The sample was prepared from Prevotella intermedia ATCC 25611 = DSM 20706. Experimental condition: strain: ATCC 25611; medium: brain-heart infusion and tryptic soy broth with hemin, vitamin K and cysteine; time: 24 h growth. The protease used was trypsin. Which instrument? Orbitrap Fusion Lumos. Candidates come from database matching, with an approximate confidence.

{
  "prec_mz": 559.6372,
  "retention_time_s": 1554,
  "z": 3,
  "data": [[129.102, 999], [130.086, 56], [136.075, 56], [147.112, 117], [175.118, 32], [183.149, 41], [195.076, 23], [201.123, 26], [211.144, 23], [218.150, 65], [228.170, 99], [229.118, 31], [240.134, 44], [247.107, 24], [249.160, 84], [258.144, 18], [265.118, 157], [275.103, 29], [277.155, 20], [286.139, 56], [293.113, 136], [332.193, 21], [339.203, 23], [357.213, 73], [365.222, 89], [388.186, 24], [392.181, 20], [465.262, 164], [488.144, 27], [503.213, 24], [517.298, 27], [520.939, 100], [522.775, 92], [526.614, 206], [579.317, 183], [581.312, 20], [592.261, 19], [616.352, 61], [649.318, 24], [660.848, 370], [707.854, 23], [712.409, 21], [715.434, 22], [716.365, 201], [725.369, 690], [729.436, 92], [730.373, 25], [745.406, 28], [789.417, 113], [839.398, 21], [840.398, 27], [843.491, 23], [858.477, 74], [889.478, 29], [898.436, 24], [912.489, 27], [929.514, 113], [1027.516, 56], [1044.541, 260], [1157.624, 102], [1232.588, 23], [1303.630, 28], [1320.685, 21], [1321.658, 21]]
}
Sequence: VKEYIDAELRQNAK (confidence 0.99)
Elemental formula: C73H121N21O24
Calculated monoisotopic mass: 1675.8893 Da
Precursor error: +0.3 ppm
Backbone bonds with an ion: 12 of 13
Organism: Prevotella intermedia
Order not fixed by the main ion series: R10-Q11
Peak annotations:
mz,ion
129.102,y_1-H2O
130.086,y_1-NH3
136.075,imm Y
147.112,y_1
201.123,y_2-NH3
211.144,b_2-NH3
218.150,y_2
228.170,b_2
229.118,internal ID
240.134,internal KE-H2O
249.160,internal YI-CO
258.144,internal KE
265.118,internal EY-CO
275.103,internal EY-H2O
277.155,internal YI
293.113,internal EY
332.193,y_3
339.203,b_3-H2O
357.213,b_3
365.222,y_6 2+
392.181,internal YID
465.262,y_8 2+
522.775,y_9 2+
526.614,y_13 3+
579.317,y_10 2+
616.352,y_5
660.848,y_11 2+
712.409,y_6-NH3
716.365,y_12-H2O 2+
725.369,y_12 2+
729.436,y_6
730.373,b_12 2+
789.417,y_13 2+
858.477,y_7
912.489,y_8-NH3
929.514,y_8
1027.516,y_9-NH3
1044.541,y_9
1157.624,y_10
1320.685,y_11